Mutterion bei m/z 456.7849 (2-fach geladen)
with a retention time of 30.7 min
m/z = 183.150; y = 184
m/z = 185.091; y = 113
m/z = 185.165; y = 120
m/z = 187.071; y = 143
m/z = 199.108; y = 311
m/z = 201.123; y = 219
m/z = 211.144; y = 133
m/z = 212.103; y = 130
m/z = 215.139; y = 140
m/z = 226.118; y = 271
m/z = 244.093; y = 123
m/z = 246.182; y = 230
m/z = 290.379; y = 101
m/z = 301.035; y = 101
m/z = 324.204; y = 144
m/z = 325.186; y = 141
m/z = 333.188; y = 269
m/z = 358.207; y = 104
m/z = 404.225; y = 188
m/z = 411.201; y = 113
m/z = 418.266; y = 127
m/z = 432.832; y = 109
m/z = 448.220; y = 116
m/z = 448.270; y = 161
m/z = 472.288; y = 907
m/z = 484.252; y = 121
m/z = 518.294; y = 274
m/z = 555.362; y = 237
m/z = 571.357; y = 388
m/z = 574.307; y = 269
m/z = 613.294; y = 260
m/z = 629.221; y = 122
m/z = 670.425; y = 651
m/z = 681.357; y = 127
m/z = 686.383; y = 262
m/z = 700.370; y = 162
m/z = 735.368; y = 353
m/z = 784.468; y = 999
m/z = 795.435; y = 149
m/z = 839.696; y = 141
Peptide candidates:
* KNVVPSLR	firm, 99%
Modifications: none
Theoretical neutral mass: 911.5553 Da
Backbone bonds with an ion: 4 of 7
Species: Chlorobaculum tepidum
Residues the ladder does not order: P5-R8
Matched peaks: 185.09 PS internal, 201.12 SL internal, 226.12 b2-17, 324.20 b3-18, 325.19 b3-17, 358.21 y3-17, 448.27 precursor-17^2+, 472.29 y4, 571.36 y5, 670.43 y6, 784.47 y7

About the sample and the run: In terms of species, the sample is from Chlorobaculum tepidum TLS. Sample conditions: material: extracellular sulfur globules; time: 20 hours post incubation. For digestion, trypsin was used. The peptide ions were fragmented by HCD.